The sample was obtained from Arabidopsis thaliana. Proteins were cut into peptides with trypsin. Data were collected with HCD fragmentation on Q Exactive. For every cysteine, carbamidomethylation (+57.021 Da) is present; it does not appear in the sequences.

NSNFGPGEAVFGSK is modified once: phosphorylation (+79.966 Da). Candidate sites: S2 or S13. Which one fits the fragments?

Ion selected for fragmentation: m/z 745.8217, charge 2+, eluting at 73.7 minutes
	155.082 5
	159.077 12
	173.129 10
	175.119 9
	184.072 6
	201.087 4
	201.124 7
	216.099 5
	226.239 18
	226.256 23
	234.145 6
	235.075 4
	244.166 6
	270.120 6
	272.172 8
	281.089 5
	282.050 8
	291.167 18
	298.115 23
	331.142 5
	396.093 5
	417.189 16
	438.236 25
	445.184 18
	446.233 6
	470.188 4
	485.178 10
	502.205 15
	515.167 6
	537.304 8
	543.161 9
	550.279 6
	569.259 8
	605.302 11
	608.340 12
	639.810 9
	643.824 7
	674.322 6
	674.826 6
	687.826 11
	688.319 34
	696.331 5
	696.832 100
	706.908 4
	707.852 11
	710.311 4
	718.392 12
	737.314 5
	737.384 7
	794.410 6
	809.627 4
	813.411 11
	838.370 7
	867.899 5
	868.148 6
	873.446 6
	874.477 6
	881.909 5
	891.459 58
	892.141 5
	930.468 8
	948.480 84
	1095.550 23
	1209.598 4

The modification must be on S2, not on S13, to fit y4+ at 438.236, y9+ at 891.459 and y10+ at 948.480. The site is S2: NS(ph)NFGPGEAVFGSK.

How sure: almost certain, 99%
Matched peaks: 155.082 GP internal, 184.072 b2-H3PO4+, 201.087 EA internal, 234.145 y2+, 282.050 b2+, 291.167 y3+, 298.115 b3-H3PO4+, 396.093 b3+, 438.236 y4+, 445.184 b4-H3PO4+, 446.233 y9++, 502.205 b5-H3PO4+, 515.167 a4+, 537.304 y5+, 543.161 b4+, 605.302 y12++, 608.340 y6+, 639.810 y13-H3PO4++, 696.832 precursor-H3PO4++, 737.314 precursor-NH3++, 737.384 y7+, 794.410 y8+, 873.446 y9-H2O+, 891.459 y9+, 930.468 y10-H2O+, 948.480 y10+, 1095.550 y11+, 1209.598 y12+